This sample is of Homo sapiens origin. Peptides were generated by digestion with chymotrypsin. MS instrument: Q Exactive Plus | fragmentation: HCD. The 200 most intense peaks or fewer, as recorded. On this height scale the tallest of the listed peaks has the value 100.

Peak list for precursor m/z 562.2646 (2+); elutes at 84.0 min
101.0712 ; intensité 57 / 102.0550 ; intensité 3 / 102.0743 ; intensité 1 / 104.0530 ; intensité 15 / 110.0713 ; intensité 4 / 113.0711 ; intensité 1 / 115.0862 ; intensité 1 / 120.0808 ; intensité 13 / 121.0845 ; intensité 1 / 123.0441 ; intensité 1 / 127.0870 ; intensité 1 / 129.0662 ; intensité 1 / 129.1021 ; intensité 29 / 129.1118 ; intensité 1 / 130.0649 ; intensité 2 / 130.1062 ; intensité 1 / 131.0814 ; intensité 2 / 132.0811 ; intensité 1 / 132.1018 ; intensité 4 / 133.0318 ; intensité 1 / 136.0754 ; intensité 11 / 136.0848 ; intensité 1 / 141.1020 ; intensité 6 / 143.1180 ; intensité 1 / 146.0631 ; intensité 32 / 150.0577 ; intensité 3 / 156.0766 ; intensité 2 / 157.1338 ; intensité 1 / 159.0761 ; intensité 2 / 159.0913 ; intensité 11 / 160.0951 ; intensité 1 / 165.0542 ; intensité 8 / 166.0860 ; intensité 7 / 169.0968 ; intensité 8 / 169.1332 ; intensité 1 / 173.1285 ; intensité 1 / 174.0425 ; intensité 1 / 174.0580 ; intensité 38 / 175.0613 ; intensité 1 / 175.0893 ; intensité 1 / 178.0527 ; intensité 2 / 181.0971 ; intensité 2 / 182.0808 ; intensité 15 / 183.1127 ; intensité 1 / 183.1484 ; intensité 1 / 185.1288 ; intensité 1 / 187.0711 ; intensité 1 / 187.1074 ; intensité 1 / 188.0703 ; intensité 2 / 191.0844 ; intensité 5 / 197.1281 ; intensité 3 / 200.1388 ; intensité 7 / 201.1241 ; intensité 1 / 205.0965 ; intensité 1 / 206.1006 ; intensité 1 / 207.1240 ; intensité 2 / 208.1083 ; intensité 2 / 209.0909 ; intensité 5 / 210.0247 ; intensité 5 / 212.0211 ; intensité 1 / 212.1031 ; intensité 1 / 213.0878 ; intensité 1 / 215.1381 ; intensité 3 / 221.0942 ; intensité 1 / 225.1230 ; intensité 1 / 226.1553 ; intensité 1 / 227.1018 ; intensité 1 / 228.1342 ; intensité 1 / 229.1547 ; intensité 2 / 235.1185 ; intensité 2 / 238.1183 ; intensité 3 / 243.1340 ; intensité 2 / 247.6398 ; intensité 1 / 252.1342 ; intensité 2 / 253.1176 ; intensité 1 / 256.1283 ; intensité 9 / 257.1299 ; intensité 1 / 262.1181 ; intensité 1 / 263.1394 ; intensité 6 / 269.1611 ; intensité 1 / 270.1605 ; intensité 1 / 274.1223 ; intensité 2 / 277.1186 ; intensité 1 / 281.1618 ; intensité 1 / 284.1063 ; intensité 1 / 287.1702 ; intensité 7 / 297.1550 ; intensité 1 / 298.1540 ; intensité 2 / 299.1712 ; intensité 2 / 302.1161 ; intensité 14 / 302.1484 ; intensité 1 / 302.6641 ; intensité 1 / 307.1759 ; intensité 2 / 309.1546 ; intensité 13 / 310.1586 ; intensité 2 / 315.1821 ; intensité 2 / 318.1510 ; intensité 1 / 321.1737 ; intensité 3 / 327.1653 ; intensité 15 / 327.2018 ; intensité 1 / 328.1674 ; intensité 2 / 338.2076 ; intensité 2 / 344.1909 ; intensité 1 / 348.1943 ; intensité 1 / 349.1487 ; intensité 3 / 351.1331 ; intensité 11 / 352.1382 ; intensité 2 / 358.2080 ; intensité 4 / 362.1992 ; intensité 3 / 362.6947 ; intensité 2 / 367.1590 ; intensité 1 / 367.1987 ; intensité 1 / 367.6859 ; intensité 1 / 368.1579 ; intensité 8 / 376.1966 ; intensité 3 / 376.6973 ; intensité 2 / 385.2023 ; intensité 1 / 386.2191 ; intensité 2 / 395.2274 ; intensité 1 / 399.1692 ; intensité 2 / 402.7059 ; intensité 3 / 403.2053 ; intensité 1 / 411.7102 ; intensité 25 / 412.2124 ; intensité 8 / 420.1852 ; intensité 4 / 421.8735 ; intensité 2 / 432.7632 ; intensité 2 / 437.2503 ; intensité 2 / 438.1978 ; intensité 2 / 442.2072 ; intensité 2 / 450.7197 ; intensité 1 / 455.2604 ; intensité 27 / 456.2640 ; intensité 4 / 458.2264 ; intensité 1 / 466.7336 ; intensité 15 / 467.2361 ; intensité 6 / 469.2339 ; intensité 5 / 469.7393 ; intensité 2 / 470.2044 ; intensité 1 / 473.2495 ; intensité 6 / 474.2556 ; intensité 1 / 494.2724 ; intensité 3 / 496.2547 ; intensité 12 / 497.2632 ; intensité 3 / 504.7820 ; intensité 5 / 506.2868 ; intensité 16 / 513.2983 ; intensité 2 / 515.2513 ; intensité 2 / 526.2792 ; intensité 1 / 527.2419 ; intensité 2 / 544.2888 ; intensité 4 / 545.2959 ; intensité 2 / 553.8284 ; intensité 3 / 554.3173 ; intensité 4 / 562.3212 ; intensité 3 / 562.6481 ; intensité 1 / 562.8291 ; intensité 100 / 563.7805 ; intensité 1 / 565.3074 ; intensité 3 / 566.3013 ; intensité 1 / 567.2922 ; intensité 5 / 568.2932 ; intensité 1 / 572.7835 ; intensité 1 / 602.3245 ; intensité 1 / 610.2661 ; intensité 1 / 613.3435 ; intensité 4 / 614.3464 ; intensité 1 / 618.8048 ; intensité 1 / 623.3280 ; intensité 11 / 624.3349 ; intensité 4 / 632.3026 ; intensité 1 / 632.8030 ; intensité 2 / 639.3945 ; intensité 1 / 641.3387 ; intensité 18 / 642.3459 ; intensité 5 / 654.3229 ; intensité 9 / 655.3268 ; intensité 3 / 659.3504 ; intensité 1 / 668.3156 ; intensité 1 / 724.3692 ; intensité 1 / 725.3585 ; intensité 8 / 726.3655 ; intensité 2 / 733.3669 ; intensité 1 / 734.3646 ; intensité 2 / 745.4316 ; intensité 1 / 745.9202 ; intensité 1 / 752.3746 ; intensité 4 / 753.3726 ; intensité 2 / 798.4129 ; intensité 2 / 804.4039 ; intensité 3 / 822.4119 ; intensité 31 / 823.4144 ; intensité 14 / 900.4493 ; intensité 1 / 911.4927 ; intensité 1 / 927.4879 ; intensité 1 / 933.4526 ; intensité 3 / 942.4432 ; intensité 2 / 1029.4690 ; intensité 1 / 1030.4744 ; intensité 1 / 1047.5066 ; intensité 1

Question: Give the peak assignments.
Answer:
182.0808	y1
368.1579	y2
496.2547	y3
567.2922	y4
654.3229	y5
725.3585	y6
822.4119	y7
411.7102	y7^2
174.0580	b1
302.1161	b2
399.1692	b3
470.2044	b4
942.4432	b8
804.4039	y7-18
402.7059	y7-18^2
933.4526	y8-17
466.7336	y8-18^2
284.1063	b2-18
610.2661	b6-18
146.0631	a1
274.1223	a2
442.2072	a4
238.1183	int(PAS-18)
256.1283	int(PAS)
269.1611	int(SAK-18)
287.1702	int(SAK)
297.1550	int(QPA)
327.1653	int(PASA)
358.2080	int(ASAK)
386.2191	int(AKW)
455.2604	int(PASAK)
473.2495	int(SAKW)
641.3387	int(PASAKW)
101.0712	imm Q
104.0530	imm M
136.0754	imm Y
159.0913	imm W
102.0743	imm Q M+1
160.0951	imm W M+1
175.0613	b1 M+1
257.1299	int(PAS) M+1
328.1674	int(PASA) M+1
403.2053	y7-18^2 M+1
412.2124	y7^2 M+1
456.2640	int(PASAK) M+1
467.2361	y8-18^2 M+1
474.2556	int(SAKW) M+1
568.2932	y4 M+1
642.3459	int(PASAKW) M+1
655.3268	y5 M+1
726.3655	y6 M+1
823.4144	y7 M+1

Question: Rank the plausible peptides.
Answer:
#1 (+42.01)-MQPASAKWY [confident]

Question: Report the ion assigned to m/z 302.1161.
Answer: The identity of the m/z 302.1161 peak is b2: the first 2 residues (MQ), charge 1+.

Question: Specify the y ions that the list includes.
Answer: y1, y2, y3, y4, y5, y6 and y7.

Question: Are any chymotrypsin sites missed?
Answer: After W8; 1 in total.